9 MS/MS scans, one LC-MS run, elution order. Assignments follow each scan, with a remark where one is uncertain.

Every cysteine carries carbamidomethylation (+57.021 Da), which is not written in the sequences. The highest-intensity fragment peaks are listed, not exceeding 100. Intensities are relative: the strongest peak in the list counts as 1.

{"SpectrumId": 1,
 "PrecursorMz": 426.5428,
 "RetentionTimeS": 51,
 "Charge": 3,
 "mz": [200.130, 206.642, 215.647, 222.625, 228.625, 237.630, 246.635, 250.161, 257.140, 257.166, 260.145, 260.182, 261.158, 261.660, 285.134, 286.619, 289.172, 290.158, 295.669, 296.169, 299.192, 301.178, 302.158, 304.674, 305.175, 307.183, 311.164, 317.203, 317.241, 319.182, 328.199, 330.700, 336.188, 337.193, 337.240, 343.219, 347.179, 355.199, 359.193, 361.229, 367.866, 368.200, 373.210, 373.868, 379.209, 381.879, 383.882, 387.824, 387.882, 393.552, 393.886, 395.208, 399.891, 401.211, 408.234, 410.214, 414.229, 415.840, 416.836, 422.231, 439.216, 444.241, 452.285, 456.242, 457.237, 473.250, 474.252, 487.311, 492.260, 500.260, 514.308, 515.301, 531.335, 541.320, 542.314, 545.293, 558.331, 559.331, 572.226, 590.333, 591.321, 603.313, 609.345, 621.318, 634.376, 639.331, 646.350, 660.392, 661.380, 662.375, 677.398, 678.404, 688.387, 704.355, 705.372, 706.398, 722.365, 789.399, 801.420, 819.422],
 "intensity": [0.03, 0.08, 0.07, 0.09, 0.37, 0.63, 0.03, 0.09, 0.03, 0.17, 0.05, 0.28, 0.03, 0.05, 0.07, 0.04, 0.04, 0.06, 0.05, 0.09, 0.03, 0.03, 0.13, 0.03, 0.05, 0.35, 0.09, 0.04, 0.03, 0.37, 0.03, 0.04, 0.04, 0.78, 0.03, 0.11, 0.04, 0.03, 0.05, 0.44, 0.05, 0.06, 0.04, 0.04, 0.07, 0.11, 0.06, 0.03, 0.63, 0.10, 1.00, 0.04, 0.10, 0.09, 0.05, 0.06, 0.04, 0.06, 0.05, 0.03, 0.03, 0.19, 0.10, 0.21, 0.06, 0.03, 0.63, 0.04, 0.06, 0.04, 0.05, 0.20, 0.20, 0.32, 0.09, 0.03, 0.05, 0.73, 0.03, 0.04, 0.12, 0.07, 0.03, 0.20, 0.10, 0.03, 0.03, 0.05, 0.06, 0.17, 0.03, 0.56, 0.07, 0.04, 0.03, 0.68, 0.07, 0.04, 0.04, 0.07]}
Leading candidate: R(+6.02)PTPTFHSS(+79.97)R(+6.02) - medium or R(+6.02)PTPTFHS(+79.97)SR(+6.02) - very low
Positional isomers that this scan does not fully resolve.
Peak assignments (first sequence):
y4-H3PO4++	237.630
y2-H3PO4	250.161
FH-CO internal	257.140
b2	260.182
FH internal	285.134
y4++	286.619
y5-H3PO4++	311.164
y3-H3PO4	337.193
b3-H2O	343.219
b3	361.229
parent-H3PO4+++	393.886
y7-H3PO4++	410.214
b7++	422.231
b8-NH3++	457.237
y4-H3PO4	474.252
b9-H3PO4++	500.260
a5	531.335
b5-H2O	541.320
b5	559.331
y4	572.226
y5-H3PO4	621.318
a6	678.404
b6-H2O	688.387
b6	706.398
y6-H3PO4	722.365
y7-H3PO4	819.422

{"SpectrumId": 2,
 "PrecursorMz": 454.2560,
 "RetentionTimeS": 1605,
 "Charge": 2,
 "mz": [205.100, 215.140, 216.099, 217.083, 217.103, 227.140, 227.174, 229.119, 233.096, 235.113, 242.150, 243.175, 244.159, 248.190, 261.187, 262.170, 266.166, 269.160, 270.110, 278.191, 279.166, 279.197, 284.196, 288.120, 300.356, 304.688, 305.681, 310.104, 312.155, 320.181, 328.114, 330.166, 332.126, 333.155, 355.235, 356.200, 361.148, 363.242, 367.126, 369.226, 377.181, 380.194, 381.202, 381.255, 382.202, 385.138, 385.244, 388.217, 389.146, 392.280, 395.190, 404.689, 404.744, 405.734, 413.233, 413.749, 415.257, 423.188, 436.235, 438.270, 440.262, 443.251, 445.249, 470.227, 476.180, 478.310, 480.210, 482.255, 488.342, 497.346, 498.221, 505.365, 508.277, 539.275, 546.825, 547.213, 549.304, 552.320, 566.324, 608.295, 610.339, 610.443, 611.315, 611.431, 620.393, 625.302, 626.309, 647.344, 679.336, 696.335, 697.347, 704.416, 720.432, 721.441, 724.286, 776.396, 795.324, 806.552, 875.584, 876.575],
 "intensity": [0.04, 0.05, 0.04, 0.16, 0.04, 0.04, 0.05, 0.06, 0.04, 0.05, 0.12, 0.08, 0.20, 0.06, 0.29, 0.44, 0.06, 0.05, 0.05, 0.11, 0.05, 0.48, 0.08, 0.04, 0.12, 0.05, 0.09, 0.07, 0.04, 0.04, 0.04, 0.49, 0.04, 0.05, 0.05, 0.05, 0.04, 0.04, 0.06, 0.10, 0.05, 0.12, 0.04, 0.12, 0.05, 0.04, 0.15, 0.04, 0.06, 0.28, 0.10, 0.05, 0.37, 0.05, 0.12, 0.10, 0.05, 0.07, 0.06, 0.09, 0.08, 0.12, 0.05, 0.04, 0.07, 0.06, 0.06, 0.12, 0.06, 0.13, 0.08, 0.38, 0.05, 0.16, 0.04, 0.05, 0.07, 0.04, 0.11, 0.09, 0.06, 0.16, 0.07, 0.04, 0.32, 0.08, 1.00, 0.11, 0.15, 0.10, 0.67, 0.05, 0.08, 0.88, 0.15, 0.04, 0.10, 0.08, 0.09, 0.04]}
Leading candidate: GETDLIQK(+4.03) - high
Mods: a SILAC label on K8
Theoretical neutral mass: 906.4960 Da
Intensity explained: 34%
Residues whose order the peaks leave open: G1-E2, Q7-K8
Peak assignments:
y2-H2O	261.187
y2-NH3	262.170
b3-H2O	270.110
y2	279.197
b3	288.120
TDL-H2O internal	312.155
TDL internal	330.166
LIQ internal	355.235
b4-H2O	385.138
y3	392.280
TDLI internal	443.251
parent-H2O++	445.249
y4-NH3	488.342
b5-H2O	498.221
y4	505.365
y5	620.393
y6-NH3	704.416
y6	721.441

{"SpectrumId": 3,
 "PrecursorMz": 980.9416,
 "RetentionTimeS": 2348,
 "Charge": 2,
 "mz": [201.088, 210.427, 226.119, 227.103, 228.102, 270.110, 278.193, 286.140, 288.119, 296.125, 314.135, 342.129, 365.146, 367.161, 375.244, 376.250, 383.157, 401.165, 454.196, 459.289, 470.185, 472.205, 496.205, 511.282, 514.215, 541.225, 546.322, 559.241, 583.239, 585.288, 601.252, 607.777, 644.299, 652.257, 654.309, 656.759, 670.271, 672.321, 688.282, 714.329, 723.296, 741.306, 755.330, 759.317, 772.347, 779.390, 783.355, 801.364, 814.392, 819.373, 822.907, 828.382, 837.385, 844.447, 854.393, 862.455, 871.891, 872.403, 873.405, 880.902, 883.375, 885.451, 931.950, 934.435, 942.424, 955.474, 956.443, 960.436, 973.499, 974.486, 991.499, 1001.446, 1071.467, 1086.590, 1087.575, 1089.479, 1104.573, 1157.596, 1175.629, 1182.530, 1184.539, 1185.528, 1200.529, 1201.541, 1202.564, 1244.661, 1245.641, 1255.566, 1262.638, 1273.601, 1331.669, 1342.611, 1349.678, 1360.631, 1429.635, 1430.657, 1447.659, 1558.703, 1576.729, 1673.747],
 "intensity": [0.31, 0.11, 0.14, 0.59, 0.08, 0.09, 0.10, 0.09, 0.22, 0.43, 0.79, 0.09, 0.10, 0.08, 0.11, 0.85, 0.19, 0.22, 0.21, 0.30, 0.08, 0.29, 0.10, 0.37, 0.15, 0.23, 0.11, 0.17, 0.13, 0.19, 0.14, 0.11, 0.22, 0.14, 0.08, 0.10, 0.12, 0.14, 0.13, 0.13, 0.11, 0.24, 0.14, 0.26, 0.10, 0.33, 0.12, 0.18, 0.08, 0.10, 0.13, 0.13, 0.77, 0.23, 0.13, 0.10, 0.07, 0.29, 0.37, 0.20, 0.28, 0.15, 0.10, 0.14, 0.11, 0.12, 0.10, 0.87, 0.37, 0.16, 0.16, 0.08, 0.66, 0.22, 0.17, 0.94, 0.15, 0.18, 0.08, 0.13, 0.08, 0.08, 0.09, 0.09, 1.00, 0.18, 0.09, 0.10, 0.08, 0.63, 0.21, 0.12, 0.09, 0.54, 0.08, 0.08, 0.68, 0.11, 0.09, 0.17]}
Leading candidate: AESPESSAIESTQST(+79.97)PQK(+4.03) - fairly high
Mods: phosphorylation on T15 and a SILAC label on K18
Theoretical neutral mass: 1959.8612 Da
Intensity explained: 67%
Residues whose order the peaks leave open: A1-E2, P4-E5, T12-Q13, S14-T15, P16-K18
Peak assignments:
b2	201.088
PQ internal	226.119
PE internal	227.103
b3-H2O	270.110
b3	288.119
ESP-H2O internal	296.125
ESP internal	314.135
b4-H2O	367.161
y3	376.250
SPES internal	401.165
y4-H3PO4	459.289
PESSA internal	472.205
b5-H2O	496.205
b5	514.215
y5-H3PO4	546.322
b6-H2O	583.239
PESSAI internal	585.288
b6	601.252
y5	644.299
b7-H2O	670.271
b7	688.282
b8-H2O	741.306
y6-NH3	755.330
b8	759.317
y15-H2O++	828.382
y15++	837.385
b9-H2O	854.393
y8-H3PO4	862.455
y16-H2O++	871.891
b9	872.403
y7	873.405
y16++	880.902
parent-H3PO4++	931.950
y8-H2O	942.424
y8	960.436
y9-H3PO4	991.499
b10	1001.446
y9-H2O	1071.467
y9	1089.479
y11-H3PO4	1175.629
y10-NH3	1185.528
y10	1202.564
y11	1273.601
y12-H2O	1342.611
y13-H3PO4	1349.678
y12	1360.631
y13	1447.659
y14-H2O	1558.703
y15	1673.747

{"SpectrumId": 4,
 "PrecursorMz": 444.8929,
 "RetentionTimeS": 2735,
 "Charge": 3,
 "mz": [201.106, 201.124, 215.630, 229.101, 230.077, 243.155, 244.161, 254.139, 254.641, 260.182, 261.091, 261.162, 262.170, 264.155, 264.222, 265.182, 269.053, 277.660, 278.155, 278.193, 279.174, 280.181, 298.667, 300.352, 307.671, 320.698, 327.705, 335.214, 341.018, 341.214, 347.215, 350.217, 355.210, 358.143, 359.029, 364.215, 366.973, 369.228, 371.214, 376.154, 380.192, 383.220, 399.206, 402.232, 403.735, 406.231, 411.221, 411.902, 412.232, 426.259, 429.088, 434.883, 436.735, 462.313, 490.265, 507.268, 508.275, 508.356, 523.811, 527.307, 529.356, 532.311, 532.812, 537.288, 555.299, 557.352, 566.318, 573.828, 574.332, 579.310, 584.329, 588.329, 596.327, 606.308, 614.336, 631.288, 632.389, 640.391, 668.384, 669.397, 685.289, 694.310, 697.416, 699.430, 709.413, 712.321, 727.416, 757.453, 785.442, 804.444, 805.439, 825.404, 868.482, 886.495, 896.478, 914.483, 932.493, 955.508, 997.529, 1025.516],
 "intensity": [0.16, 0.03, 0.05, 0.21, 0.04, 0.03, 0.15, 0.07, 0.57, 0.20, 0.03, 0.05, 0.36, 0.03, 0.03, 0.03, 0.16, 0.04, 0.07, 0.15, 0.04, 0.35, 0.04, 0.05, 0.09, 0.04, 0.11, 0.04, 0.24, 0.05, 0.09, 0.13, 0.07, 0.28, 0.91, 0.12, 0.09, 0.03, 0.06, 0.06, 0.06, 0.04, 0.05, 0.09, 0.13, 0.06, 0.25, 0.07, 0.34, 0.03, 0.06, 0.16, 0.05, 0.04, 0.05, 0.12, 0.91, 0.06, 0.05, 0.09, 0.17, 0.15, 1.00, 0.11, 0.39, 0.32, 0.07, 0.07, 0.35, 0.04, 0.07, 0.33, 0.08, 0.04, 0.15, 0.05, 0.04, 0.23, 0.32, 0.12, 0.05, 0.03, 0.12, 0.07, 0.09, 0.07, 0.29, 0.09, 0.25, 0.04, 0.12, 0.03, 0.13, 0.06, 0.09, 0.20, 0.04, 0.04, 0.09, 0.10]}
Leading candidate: ST(+79.97)PR(+6.02)PSLPMEK(+4.03) - fairly high or S(+79.97)TPR(+6.02)PSLPMEK(+4.03) - very low
Positional isomers that this scan does not fully resolve.
Mods: phosphorylation on T2, a heavy SILAC label on R4 and a SILAC label on K11
Theoretical neutral mass: 1331.6554 Da
Intensity explained: 43%
Residues whose order the peaks leave open: S1-T2, P3-R4, P5-L7, E10-K11
Peak assignments (first sequence):
b4-H3PO4++	215.630
y4++	254.641
y2-H2O	262.170
b5-H3PO4++	264.155
b2	269.053
y2	280.181
b6-H3PO4++	307.671
R(+6.02)PS internal	347.215
PME internal	358.143
b7-H3PO4++	364.215
y3	411.221
parent-H3PO4+++	412.232
y4-H2O	490.265
y4	508.275
y9-H2O++	523.811
b5-H3PO4	527.307
y9++	532.812
PR(+6.02)PSL internal	557.352
y10-H3PO4++	574.332
b6-H3PO4	614.336
b7-H3PO4	727.416
y7	805.439
b7	825.404
b9-H3PO4	955.508

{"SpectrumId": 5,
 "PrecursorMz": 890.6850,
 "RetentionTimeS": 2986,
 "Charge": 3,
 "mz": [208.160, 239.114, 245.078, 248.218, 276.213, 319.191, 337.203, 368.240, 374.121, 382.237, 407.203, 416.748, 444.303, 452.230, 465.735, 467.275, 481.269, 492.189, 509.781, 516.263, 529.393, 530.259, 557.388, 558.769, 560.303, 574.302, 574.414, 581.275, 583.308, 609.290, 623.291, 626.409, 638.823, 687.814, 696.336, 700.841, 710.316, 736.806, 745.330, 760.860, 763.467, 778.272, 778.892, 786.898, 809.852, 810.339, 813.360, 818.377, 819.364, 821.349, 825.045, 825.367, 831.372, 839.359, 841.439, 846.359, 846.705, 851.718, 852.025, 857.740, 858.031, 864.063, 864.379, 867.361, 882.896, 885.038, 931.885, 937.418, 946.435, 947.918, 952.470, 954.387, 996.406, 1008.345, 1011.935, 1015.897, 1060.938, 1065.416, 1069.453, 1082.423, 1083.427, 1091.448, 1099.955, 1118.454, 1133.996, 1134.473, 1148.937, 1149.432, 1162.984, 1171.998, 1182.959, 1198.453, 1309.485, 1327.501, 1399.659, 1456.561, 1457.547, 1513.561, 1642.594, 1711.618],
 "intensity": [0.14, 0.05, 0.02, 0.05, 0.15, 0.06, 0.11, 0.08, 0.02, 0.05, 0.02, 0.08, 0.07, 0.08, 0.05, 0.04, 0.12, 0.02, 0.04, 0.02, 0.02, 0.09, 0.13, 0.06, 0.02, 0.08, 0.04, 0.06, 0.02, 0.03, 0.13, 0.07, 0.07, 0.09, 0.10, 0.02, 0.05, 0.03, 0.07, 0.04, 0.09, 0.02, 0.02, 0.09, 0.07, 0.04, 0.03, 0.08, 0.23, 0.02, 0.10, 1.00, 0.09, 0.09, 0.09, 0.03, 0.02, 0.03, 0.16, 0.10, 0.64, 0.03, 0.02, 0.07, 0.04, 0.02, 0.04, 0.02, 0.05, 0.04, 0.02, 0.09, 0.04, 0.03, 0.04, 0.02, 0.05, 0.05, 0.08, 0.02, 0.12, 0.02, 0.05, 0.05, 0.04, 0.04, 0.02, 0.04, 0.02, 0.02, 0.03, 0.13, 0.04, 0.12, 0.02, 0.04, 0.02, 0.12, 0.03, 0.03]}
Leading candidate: R(+6.02)LPALS(+79.97)HS(+79.97)EGEEDEDEEEDEGK(+4.03) - high
Mods: a heavy SILAC label on R1, phosphorylation on S6, phosphorylation on S8 and a SILAC label on K22
Theoretical neutral mass: 2669.0300 Da
Intensity explained: 48%
Residues whose order the peaks leave open: R1-L2, P3-A4, S6-S8, G10-E11, G21-K22
Peak assignments:
y2	208.160
ED internal	245.078
a2	248.218
b2	276.213
y3-H2O	319.191
y3	337.203
EED internal	374.121
b7-H3PO4++	382.237
b4	444.303
y4	452.230
b8-H3PO4++	465.735
a5	529.393
b9-H3PO4++	530.259
b5	557.388
b10-H3PO4++	558.769
y5	581.275
b11-H3PO4++	623.291
b6-H3PO4	626.409
b12-H3PO4++	687.814
y6	710.316
b12++	736.806
b13-H3PO4++	745.330
b7-H3PO4	763.467
b14-H3PO4++	809.852
y7-H2O	821.349
y7	839.359
parent-H3PO4+++	858.031
b15-H3PO4++	867.361
b16-H3PO4++	931.885
y8	954.387
b17-H3PO4++	996.406
y17-H3PO4++	1008.345
y9-H2O	1065.416
y9	1083.427
y20-H3PO4++	1148.937
y20-H3PO4++ iso1	1149.432
b20-H3PO4++	1182.959
y10	1198.453
y11-H2O	1309.485
y11	1327.501
y13	1513.561
y14	1642.594
y15-H3PO4	1711.618

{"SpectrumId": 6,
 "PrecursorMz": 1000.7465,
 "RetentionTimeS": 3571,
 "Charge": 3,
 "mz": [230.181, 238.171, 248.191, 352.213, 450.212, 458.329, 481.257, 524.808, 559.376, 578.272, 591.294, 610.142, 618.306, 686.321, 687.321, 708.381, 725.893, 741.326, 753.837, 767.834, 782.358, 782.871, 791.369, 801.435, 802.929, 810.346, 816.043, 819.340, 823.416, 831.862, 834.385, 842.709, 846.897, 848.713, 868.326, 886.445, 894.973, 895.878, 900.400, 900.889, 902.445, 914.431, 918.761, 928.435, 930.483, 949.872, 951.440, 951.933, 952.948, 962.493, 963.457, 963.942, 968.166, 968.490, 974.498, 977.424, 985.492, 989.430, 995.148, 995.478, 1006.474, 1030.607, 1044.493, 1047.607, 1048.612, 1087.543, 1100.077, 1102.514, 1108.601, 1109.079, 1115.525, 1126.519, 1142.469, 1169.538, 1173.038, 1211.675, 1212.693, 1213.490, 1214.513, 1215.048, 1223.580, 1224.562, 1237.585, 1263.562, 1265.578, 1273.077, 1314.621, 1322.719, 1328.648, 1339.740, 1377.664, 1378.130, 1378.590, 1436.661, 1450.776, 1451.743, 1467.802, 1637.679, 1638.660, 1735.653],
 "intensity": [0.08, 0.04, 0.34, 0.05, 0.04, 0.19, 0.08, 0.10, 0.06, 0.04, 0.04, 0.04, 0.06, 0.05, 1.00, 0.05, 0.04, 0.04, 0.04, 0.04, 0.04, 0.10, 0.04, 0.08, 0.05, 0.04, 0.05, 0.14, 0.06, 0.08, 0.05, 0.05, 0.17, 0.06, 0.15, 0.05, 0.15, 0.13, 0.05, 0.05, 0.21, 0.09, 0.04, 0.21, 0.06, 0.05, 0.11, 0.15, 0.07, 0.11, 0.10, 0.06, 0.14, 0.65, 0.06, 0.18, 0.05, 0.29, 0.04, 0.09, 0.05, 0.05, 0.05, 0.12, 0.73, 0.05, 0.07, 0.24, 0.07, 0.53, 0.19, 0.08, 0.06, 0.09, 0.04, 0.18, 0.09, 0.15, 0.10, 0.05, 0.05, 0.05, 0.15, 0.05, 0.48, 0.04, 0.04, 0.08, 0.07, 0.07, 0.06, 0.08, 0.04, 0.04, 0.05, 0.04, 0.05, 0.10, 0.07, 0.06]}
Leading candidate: R(+6.02)ESTGSYSDLYPDS(+79.97)DDSSEDQVENSK(+4.03) - medium
Peak assignments:
y2	238.171
y3	352.213
y4	481.257
y6	708.381
y15-H3PO4++	819.340
y7	823.416
y15++	868.326
b9	989.430
b10	1102.514
y10	1126.519
a11	1237.585
b11	1265.578
y15-H3PO4	1637.679
y15	1735.653

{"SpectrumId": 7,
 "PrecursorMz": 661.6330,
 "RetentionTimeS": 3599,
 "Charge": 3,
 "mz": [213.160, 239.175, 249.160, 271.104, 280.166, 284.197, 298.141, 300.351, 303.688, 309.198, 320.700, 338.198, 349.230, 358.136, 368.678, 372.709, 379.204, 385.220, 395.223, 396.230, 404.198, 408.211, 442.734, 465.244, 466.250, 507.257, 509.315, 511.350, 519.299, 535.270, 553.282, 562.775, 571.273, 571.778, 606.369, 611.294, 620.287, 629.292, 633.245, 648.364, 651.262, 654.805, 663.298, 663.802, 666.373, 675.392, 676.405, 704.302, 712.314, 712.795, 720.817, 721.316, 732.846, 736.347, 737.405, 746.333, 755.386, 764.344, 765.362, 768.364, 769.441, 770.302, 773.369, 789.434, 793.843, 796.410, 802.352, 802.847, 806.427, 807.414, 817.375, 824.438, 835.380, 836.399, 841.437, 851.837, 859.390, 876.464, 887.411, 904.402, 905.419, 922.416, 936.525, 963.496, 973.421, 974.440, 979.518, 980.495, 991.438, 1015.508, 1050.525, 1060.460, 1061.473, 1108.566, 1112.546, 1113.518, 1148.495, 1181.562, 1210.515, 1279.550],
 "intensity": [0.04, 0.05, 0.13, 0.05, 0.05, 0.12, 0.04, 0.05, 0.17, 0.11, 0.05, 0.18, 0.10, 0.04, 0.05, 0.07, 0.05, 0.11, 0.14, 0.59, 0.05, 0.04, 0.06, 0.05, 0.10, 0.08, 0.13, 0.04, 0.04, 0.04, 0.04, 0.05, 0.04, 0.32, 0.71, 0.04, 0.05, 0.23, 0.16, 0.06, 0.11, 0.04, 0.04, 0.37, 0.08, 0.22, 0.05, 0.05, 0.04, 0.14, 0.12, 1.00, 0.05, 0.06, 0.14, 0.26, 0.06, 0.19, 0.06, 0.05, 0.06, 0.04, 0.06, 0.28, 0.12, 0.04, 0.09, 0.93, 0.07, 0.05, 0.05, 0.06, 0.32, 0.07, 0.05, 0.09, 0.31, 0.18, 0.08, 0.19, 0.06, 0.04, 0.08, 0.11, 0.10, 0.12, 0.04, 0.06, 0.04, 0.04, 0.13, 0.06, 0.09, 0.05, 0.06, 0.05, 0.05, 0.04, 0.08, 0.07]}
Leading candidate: SR(+6.02)S(+79.97)FSLASSSNS(+79.97)PISQR(+6.02) - medium or S(+79.97)R(+6.02)SFSLASSSNS(+79.97)PISQR(+6.02) - very low
Positional isomers that this scan does not fully resolve.
Peak assignments (first sequence):
y5++	303.688
y2	309.198
y6-H3PO4++	338.198
y3-NH3	379.204
y7-H3PO4++	395.223
y3	396.230
b4-H3PO4	466.250
y4	509.315
b5-H3PO4	553.282
y5	606.369
b5-H2O	633.245
b5	651.262
b6-H3PO4	666.373
y6-H3PO4	675.392
a6	736.347
b7-H3PO4	737.405
b6-H2O	746.333
b6	764.344
y6	773.369
y7-H3PO4	789.434
b7-H2O	817.375
b8-H3PO4	824.438
b7	835.380
y8-H3PO4	876.464
y7	887.411
b8-H2O	904.402
b8	922.416
y9-H3PO4	963.496
y8	974.440
b9-H2O	991.438
y10-H3PO4	1050.525
y9	1061.473
b11-H3PO4	1112.546
y10	1148.495
b11	1210.515
b12-H3PO4	1279.550

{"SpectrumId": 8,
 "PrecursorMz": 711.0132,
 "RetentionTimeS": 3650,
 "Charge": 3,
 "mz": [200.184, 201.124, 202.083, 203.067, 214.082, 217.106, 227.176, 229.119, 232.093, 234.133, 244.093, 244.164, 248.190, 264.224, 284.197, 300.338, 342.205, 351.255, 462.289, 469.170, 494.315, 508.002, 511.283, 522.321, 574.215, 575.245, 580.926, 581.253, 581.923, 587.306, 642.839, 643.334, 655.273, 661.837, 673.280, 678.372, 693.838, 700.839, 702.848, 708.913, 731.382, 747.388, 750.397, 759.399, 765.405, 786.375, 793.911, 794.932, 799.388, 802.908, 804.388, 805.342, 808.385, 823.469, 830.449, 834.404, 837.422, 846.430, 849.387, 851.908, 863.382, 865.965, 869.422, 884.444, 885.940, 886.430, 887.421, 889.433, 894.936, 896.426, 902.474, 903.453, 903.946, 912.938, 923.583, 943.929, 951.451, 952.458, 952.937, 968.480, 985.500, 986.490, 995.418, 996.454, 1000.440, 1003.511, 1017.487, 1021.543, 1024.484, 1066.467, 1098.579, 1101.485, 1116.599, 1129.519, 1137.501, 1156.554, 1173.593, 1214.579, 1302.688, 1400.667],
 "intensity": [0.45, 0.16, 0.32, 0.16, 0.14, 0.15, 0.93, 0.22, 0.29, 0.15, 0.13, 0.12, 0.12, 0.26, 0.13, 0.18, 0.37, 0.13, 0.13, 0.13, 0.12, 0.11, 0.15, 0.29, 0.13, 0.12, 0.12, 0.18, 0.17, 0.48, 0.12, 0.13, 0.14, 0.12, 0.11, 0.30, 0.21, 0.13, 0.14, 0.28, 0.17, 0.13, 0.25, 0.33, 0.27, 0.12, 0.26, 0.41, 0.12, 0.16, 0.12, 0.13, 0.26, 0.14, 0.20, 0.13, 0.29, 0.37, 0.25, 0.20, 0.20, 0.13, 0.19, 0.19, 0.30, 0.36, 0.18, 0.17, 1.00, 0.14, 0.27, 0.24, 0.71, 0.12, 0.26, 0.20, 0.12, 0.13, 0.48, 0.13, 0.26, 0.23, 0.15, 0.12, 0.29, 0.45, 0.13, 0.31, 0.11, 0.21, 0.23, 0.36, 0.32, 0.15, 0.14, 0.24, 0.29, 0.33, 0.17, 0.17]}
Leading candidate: LIDSSGSASVLTHSSS(+79.97)GNSLK(+4.03) - low or LIDSSGSASVLTHSS(+79.97)SGNSLK(+4.03) - very low or LIDSSGSASVLTHS(+79.97)SSGNSLK(+4.03) - very low
Positional isomers that this scan does not fully resolve.
Peak assignments (first sequence):
SSG-H2O internal	214.082
b2	227.176
SSG internal	232.093
y2	264.224
b3	342.205
y3	351.255
y5	522.321
y7-H3PO4	678.372
y13++	700.839
y16-H3PO4++	759.399
y8-H3PO4	765.405
y16-H2O++	799.388
y17-H3PO4++	802.908
y16++	808.385
y18-H3PO4++	846.430
y17++	851.908
y8	863.382
y9-H3PO4	902.474
y19-H3PO4++	903.946
y19-H2O++	943.929
y19++	952.937
y9	1000.440
y10-H3PO4	1003.511
y10	1101.485
y11-H3PO4	1116.599
y11	1214.579
y13-H3PO4	1302.688
y13	1400.667

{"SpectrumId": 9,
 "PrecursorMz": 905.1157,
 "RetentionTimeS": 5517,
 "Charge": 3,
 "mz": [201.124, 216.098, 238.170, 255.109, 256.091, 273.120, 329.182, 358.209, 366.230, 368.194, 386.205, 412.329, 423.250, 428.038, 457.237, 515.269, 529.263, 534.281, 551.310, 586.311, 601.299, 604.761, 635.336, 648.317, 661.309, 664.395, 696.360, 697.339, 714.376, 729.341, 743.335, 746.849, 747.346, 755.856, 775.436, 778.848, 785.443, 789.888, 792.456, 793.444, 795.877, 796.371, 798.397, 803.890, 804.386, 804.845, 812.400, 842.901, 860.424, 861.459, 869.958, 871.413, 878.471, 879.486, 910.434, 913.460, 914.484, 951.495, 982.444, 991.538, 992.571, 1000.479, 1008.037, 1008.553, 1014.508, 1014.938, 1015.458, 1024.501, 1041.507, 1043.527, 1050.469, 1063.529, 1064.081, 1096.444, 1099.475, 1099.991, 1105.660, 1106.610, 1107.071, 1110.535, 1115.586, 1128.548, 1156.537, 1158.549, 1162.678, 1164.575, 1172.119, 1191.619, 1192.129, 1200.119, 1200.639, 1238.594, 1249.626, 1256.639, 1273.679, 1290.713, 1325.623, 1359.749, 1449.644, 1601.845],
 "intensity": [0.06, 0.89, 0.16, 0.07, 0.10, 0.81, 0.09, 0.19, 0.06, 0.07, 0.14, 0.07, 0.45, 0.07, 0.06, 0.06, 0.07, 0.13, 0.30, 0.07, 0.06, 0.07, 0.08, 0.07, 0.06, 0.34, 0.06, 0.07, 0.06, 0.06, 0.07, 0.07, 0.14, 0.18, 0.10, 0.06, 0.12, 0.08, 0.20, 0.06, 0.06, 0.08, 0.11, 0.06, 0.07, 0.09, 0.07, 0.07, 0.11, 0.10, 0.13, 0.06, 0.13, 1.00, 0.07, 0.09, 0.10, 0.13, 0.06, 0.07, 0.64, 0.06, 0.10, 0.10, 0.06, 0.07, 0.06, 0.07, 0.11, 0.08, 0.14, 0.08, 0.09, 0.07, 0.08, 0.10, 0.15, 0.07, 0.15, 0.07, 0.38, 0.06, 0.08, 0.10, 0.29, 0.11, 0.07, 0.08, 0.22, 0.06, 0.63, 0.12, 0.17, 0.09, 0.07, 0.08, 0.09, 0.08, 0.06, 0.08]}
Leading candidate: SQGLSQLYHNQS(+79.97)QGLLSQLQGQSK(+4.03) - high
Mods: phosphorylation on S12 and a SILAC label on K24
Theoretical neutral mass: 2712.3170 Da
Intensity explained: 67%
Residues whose order the peaks leave open: S1-Q2, S5-Q6, Y8-H9, Q11-Q13, S23-K24
Peak assignments:
LS internal	201.124
b2	216.098
y2	238.170
b3-H2O	255.109
b3-NH3	256.091
b3	273.120
LSQ internal	329.182
a4	358.209
y3	366.230
b4-H2O	368.194
b4	386.205
y4	423.250
y5-NH3	534.281
y5	551.310
b6	601.299
y6	664.395
b7	714.376
b14-H3PO4++	755.856
y7-NH3	775.436
y7	792.456
b14++	804.845
b15-H3PO4++	812.400
b8-NH3	860.424
y16-H3PO4++	869.958
y8	879.486
y16-NH3++	910.434
y17-H3PO4++	951.495
y9	992.571
y17++	1000.479
y18-H3PO4++	1008.037
b9	1014.508
y10	1105.660
b10-H2O	1110.535
y20-H3PO4++	1115.586
b10	1128.548
y11	1162.678
y20++	1164.575
y21-H3PO4++	1172.119
y22-H3PO4++	1200.639
b22++	1238.594
y22++	1249.626
b12-H3PO4	1325.623
y13-H3PO4	1359.749
y15-H3PO4	1601.845

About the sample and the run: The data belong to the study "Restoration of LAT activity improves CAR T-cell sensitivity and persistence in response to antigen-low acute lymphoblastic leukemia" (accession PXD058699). The sample material stems from Homo sapiens. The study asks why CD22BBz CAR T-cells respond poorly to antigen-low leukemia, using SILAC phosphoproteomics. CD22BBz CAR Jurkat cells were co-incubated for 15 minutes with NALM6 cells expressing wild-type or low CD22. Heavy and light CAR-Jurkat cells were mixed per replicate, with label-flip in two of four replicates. Sample details: strain: Jurkat (CD22BBz CAR clone) co-incubated with NALM6; material: cells; time: 15 min co-incubation; extract: phosphopeptides (TiO2 and Fe-NTA enrichment); fraction: high pH fraction 6. Digestion: trypsin. How were the spectra acquired? On Q Exactive HF-X, using HCD.